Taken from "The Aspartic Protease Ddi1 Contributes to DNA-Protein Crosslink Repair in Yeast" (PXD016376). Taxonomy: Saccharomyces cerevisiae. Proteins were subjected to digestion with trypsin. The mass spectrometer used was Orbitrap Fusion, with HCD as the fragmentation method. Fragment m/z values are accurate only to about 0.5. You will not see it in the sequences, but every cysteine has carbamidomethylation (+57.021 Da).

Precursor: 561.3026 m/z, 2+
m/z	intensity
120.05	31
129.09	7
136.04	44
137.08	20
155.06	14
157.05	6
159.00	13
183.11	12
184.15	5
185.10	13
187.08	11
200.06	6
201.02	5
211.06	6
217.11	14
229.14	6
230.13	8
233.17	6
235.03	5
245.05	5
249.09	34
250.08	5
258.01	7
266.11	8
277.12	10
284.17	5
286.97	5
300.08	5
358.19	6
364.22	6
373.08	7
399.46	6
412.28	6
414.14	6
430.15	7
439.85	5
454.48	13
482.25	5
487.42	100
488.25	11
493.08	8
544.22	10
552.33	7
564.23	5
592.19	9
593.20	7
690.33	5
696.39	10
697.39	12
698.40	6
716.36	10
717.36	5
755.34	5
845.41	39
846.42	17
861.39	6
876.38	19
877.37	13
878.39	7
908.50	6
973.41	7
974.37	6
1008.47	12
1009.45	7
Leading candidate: IYSFEEVVK[+8.0142]
ID confidence: firm
Modified residues: a heavy SILAC label on K9; Molecular formula: C47[13C]6H80N8[15N]2O16; Mass error: +1.0 ppm; Share of listed intensity explained: 32%; Cleavages seen: 5 of 8; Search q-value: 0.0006; Organism: Saccharomyces cerevisiae; Measured neutral mass: 1120.591 Da; Residues whose order the peaks leave open: F4-E5, E6-V8
Peak assignments:
136.04: imm(Y)
845.41: y7
249.09: a2
120.05: imm(F)
846.42: y7 iso1
155.06: y1
1008.47: y8
277.12: b2
493.08: b4-H2O
1009.45: y8 iso1
552.33: prec-H2O^2+
364.22: b3
482.25: y4